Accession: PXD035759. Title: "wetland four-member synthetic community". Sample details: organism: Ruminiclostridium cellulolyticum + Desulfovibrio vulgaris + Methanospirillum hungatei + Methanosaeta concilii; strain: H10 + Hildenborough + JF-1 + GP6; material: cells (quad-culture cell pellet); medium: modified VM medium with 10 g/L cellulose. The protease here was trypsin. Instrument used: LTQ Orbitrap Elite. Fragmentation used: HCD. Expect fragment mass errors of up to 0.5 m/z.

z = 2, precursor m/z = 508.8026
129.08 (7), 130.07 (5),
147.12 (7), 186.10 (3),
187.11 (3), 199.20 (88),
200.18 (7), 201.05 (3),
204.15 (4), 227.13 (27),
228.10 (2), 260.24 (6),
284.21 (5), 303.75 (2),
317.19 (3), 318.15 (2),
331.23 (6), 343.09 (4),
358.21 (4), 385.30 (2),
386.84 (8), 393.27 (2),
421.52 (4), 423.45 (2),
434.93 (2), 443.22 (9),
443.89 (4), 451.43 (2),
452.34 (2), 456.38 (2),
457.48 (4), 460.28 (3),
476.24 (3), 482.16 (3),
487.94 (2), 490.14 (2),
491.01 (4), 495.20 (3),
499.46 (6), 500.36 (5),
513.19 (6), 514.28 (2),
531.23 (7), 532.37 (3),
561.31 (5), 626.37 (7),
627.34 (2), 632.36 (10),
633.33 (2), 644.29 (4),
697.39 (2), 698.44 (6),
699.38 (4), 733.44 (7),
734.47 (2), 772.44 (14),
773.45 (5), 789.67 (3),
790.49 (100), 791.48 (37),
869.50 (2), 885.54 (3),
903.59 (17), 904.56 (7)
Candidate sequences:
* LLGTATEAIK [very strong, 99%]
Elemental formula: C45H81N11O15; Precursor mass error: -0.7 ppm; Matched intensity: 70%; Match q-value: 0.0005; Protein: Carbamoyl phosphate synthase large chain (carB, B8I773); Position in protein: 115-124; Protein's organism: Ruminiclostridium cellulolyticum
Peaks accounted for:
129.08	y1-18
147.12	y1
199.20	a2
227.13	b2
260.24	y2
284.21	b3
331.23	y3
385.30	b4
443.22	y4-17
456.38	b5
460.28	y4
561.31	y5
632.36	y6
633.33	y6 isotope
733.44	y7
734.47	y7 isotope
772.44	y8-18
790.49	y8
791.48	y8 isotope
885.54	y9-18
903.59	y9
904.56	y9 isotope